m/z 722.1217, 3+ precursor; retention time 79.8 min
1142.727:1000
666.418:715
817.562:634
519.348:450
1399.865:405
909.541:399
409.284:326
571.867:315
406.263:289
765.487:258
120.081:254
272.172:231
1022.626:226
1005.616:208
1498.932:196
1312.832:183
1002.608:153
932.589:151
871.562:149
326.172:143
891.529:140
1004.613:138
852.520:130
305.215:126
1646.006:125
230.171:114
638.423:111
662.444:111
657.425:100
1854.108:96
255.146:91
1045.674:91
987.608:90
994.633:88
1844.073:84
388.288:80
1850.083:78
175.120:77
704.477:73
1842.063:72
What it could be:
- (tmtpro)-TLFVSGLPLDIK(tmtpro)PR (0.99)
Error: +7.2 ppm; Share of listed intensity explained: 86%; Backbone bonds with an ion: 13 of 13; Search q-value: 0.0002; Protein's organism: Mus musculus; Stretches of unproven order: none
Fragment ions:
mz,ion
1142.727,y7
666.418,b3
817.562,y4
519.348,b2
1399.865,y10
909.541,b6
409.284,y4++
571.867,y7++
406.263,b1
765.487,b4
120.081,imm. F
272.172,y2
1022.626,b7
1498.932,y11
1312.832,y9
932.589,y5
871.562,PLDIK(tmtpro) internal
326.172,PLD internal
891.529,b6-H2O
1004.613,b7-H2O
852.520,b5
305.215,intact tag
1646.006,y12
638.423,a3
255.146,y2-NH3
1045.674,y6
994.633,a7
175.120,y1
704.477,y3

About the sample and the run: Source organism: Mus musculus. Recorded for this sample: run type: fraction series; material: liver; fraction: 22. Enzymatic digestion was performed using trypsin. Spectra were acquired by HCD fragmentation; the instrument was Orbitrap Exploris 480.